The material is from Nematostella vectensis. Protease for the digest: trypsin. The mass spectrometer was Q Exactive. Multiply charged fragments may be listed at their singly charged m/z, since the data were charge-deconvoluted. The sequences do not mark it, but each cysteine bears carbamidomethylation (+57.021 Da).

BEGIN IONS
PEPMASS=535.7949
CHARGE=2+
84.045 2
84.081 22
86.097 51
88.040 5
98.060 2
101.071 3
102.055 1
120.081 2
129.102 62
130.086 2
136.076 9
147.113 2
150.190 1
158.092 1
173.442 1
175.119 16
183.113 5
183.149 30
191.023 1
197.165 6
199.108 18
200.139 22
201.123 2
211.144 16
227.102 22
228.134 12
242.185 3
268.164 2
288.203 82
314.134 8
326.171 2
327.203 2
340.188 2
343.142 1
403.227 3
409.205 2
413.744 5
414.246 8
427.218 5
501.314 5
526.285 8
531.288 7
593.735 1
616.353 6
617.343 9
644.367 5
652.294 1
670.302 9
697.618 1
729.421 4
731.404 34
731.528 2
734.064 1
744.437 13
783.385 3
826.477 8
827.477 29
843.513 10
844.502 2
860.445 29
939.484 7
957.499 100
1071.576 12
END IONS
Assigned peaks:
m/z 175.12: y1+ +R
m/z 288.20: y2+ +I
m/z 403.23: y3+ +D
m/z 531.29: y4+ +Q
m/z 644.37: y5+ +L
m/z 731.40: y6+ +S
m/z 860.45: y7+ +E
m/z 957.50: y8+ +P
m/z 211.14: b2+ +LP
m/z 340.19: b3+ +E
m/z 427.22: b4+ +S
m/z 783.39: b7+ +LQD
m/z 158.09: y1-NH3+
m/z 939.48: y8-H2O+
m/z 409.21: b4-H2O+
m/z 183.15: a2+
m/z 183.11: internal SL-H2O
m/z 199.11: internal PE-CO
m/z 201.12: internal SL
m/z 227.10: internal PE
m/z 314.13: internal PES
m/z 670.30: internal PESLQD
m/z 84.05: imm E-H2O
m/z 86.10: imm L/I
m/z 88.04: imm D
m/z 101.07: imm Q
m/z 102.06: imm E
Proposed peptides:
1. LPESLQDIR, 0.99
Modified residues: none | Calculated mass: 1069.5768 Da | Error: -1.4 ppm | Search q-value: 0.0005 | Source protein: Vitellogenin (NEMVEDRAFT_v1g205229, A7S177) | Residues: 1305-1313 | Order not fixed by the main ion series: none